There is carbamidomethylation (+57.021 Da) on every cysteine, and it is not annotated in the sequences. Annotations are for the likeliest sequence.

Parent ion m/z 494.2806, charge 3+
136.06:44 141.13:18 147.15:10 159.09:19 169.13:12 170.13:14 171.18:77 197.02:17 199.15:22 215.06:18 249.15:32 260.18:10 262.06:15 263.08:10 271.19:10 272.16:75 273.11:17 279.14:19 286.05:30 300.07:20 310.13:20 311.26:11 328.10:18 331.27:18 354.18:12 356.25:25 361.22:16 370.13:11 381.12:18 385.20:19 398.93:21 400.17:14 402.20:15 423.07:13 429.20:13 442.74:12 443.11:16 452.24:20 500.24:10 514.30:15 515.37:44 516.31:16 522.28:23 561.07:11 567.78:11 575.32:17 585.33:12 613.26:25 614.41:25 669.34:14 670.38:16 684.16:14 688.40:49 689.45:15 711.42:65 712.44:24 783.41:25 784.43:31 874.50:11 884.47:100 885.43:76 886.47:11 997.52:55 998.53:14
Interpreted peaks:
y2 272.16
y3 385.20
y4 522.28
y5 669.34
y6 783.41
y7 884.47
y7^2 442.74
y8 997.52
b2 199.15
a2 171.18
y8 isotope 998.53
Ranking:
- VVDGLITNFHLPR (0.99)
Chemical formula: C68H109N19O18; Explained intensity: 29%; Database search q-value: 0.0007; Species: Trichodesmium erythraeum; Observed mass: 1479.820 Da

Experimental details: Origin (species): Trichodesmium erythraeum IMS101. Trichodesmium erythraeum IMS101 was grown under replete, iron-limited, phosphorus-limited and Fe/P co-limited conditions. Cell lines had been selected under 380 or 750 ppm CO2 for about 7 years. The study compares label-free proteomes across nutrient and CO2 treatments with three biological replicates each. Conditions of this sample: strain: IMS101. enzyme=trypsin. The mass spectrometer used for acquisition was Orbitrap Fusion. Fragment masses are of low resolution, good to about 0.5 m/z.